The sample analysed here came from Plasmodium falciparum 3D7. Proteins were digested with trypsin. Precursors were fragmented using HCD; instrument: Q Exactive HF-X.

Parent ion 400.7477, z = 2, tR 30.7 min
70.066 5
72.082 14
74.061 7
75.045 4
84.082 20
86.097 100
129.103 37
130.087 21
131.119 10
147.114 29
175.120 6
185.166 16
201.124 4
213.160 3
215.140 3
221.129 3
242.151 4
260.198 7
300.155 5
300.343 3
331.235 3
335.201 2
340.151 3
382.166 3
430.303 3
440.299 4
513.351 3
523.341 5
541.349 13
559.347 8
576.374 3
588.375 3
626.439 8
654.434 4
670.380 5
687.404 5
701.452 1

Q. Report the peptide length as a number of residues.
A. Its length is 7 residues.

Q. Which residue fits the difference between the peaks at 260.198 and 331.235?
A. The gap is 71.037, which matches alanine (A), residue mass 71.037.

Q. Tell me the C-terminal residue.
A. It is lysine (K).

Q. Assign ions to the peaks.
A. [(147.11, "y1"), (260.20, "y2"), (331.24, "y3"), (430.30, "y4"), (559.35, "y5"), (687.40, "y6"), (242.15, "b2"), (129.10, "y1-H2O"), (130.09, "y1-NH3"), (670.38, "y6-NH3"), (335.20, "y6-H2O 2+"), (300.16, "int. EVA"), (72.08, "imm. V"), (84.08, "imm. K-NH3"), (86.10, "imm. L/I")]

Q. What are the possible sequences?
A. LQEVAIK
Confidence: confident

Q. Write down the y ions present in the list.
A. y1, y2, y3, y4, y5 and y6.

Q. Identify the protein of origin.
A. Heat shock protein 110 (PF3D7_0708800, Q8IC01), residues 296 to 302.